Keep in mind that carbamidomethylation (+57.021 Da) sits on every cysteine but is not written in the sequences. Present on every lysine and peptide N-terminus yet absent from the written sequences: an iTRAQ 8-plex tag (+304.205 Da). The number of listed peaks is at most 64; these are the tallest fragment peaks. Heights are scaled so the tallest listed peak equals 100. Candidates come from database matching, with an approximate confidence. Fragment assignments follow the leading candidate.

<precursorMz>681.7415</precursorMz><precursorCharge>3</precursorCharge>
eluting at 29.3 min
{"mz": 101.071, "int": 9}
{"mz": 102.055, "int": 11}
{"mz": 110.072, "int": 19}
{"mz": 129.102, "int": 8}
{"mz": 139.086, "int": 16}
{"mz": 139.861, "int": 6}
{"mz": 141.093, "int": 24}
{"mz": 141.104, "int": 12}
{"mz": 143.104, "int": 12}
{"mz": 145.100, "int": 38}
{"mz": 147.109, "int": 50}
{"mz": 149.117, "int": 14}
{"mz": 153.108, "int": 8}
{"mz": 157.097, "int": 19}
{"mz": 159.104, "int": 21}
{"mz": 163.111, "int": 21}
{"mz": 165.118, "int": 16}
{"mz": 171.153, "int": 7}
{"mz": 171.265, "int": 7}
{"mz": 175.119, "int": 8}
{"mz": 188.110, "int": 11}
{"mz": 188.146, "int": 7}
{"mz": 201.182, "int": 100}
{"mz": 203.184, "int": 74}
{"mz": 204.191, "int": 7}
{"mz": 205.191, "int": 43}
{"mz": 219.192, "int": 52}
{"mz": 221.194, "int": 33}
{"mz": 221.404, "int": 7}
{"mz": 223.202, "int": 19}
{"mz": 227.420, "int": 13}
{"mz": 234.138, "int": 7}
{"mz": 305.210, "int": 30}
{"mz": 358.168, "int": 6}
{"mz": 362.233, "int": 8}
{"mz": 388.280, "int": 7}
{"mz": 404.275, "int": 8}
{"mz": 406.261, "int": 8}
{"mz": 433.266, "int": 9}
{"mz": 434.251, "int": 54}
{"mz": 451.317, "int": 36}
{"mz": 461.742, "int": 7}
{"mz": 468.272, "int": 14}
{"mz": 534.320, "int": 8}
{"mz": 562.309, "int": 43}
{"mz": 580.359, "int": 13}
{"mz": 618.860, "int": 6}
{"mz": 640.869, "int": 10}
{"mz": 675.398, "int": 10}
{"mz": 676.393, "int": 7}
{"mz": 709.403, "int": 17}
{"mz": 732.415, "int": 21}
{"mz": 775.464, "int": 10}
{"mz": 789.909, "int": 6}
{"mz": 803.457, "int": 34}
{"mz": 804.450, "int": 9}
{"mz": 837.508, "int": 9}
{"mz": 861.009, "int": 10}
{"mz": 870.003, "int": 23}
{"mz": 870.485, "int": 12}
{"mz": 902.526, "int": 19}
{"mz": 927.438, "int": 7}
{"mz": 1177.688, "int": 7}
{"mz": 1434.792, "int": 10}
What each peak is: 451.317 = y1 | 580.359 = y2 | 709.403 = y3 | 434.251 = b1 | 562.309 = b2 | 675.398 = b3 | 732.415 = b4 | 803.457 = b5 | 902.526 = b6 | 676.393 = y7-NH3^2+ | 406.261 = a1 | 534.320 = a2 | 775.464 = a5 | 101.071 = Imm-Q | 102.055 = Imm-E | 305.210 = whole tag
Best candidate: EQLGAVKEEK - 99%
Modified residues: only the fixed ones | Theoretical neutral mass: 2042.2140 Da | Share of listed intensity explained: 28% | Bond coverage: 9 of 9 | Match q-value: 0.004 | Stretches of unproven order: none

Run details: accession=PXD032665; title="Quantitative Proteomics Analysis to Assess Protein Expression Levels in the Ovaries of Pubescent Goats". In terms of species, the sample is from Capra hircus. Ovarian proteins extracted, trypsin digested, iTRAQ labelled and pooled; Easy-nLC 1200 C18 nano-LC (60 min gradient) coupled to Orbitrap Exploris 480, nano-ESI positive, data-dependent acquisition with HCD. Conditions of this sample: strain: Anhui white goat; material: ovary; itraq mix: prepubertal and pubertal ovaries. Cleavage enzyme: trypsin.